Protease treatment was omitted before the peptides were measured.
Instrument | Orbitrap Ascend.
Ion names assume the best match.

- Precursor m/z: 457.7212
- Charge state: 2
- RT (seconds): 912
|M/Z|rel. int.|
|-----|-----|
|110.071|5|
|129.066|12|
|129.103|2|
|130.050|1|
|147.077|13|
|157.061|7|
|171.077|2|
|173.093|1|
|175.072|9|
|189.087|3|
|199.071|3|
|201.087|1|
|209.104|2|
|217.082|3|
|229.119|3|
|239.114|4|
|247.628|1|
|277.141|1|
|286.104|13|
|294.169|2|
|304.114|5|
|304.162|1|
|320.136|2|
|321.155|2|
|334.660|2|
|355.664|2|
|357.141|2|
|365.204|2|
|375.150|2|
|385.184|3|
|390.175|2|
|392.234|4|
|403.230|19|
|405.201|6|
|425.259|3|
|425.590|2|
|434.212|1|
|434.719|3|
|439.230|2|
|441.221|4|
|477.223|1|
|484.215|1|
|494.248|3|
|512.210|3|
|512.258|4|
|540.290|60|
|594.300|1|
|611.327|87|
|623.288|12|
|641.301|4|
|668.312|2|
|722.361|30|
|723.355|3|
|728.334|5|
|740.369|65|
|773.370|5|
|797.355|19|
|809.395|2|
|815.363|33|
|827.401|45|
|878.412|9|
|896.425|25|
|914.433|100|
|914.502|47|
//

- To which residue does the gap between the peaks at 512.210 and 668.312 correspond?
  That is a gap of 156.102, so it matches arginine (R) (residue mass 156.101).

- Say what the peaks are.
  403.230 -> y3, 540.290 -> y4, 611.327 -> y5, 740.369 -> y6, 827.401 -> y7, 175.072 -> b2, 304.114 -> b3, 375.150 -> b4, 512.210 -> b5, 668.312 -> b6, 334.660 -> b6²⁺, 797.355 -> b7, 229.119 -> y2-H2O, 594.300 -> y5-NH3, 722.361 -> y6-H2O, 809.395 -> y7-H2O, 405.201 -> y7-H2O²⁺, 157.061 -> b2-H2O, 286.104 -> b3-H2O, 357.141 -> b4-H2O, 390.175 -> b7-H2O²⁺, 147.077 -> a2, 484.215 -> a5, 914.433 -> precursor, 173.093 -> int EA-CO, 189.087 -> int SE-CO, 199.071 -> int SE-H2O, 201.087 -> int EA, 209.104 -> int AH, 217.082 -> int SE, 294.169 -> int HR, 365.204 -> int AHR, 494.248 -> int EAHR, 110.071 -> imm(H)

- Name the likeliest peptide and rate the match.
  SSEAHREV
Certainty: 99%

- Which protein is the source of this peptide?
  Xaa-Pro dipeptidase (PEPD, P12955), residues 202 to 209.

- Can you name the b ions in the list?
  b2, b3, b4, b5, b6 and b7.

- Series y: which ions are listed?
  y3, y4, y5, y6 and y7.